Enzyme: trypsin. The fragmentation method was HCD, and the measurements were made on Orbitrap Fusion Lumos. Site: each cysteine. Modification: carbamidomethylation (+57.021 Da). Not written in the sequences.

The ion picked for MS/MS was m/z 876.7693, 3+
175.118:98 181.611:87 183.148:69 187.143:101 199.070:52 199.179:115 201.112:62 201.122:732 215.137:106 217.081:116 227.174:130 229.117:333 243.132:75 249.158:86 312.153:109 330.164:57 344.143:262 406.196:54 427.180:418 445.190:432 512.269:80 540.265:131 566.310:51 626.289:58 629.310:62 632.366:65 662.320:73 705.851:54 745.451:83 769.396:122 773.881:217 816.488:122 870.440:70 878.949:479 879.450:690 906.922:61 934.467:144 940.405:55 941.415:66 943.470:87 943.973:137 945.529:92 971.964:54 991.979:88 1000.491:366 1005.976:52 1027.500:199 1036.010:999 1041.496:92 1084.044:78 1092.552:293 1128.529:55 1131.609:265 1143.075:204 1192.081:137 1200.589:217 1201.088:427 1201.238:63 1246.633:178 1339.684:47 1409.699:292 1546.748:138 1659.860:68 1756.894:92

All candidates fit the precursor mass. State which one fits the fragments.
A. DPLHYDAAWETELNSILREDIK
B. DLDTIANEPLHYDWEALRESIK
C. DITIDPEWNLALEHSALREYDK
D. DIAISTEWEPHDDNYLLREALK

B (DLDTIANEPLHYDWEALRESIK).

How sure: 0.90
Peak labels: 632.366 is y5 | 745.451 is y6 | 816.488 is y7 | 945.529 is y8 | 1131.609 is y9 | 566.310 is y9++ | 1246.633 is y10 | 1409.699 is y11 | 1546.748 is y12 | 773.881 is y12++ | 1756.894 is y14 | 878.949 is y14++ | 943.470 is y15++ | 1000.491 is y16++ | 1036.010 is y17++ | 1092.552 is y18++ | 1143.075 is y19++ | 1200.589 is y20++ | 229.117 is b2 | 344.143 is b3 | 445.190 is b4 | 629.310 is b6 | 870.440 is y14-NH3++ | 934.467 is y15-H2O++ | 991.979 is y16-NH3++ | 1027.500 is y17-NH3++ | 1084.044 is y18-NH3++ | 1192.081 is y20-NH3++ | 427.180 is b4-H2O | 540.265 is b5-H2O | 201.122 is a2 | 187.143 is int(TI-CO) | 199.070 is int(DT-H2O) | 215.137 is int(TI) | 217.081 is int(DT) | 312.153 is int(LDT-H2O) | 330.164 is int(LDT) | 626.289 is int(PLHYD) | 879.450 is y14++ isotope | 943.973 is y15++ isotope | 1201.088 is y20++ isotope